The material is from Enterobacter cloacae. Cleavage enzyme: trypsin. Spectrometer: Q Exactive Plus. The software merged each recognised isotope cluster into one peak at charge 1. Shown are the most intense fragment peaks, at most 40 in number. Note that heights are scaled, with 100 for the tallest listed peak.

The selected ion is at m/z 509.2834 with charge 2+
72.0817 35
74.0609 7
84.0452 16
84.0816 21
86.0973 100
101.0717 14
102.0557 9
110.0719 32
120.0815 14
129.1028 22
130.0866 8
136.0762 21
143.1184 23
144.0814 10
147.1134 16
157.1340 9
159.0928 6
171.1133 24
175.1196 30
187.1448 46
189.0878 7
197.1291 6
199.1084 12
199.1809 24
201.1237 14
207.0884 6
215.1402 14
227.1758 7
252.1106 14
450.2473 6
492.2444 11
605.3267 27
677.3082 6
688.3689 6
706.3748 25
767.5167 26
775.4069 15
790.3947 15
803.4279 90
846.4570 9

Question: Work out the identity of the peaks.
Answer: 175.12 y1 +R; 492.24 y4 +TTD; 605.33 y5 +L; 706.37 y6 +T; 803.43 y7 +P; 215.14 b2 +TI; 688.37 y6-H2O; 450.25 y8-NH3++; 197.13 b2-H2O; 74.06 a1; 187.14 a2; 171.11 internal-PT-CO; 199.11 internal-PT; 86.10 Imm-L/I

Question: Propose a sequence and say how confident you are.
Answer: TIPTLTTDR 99%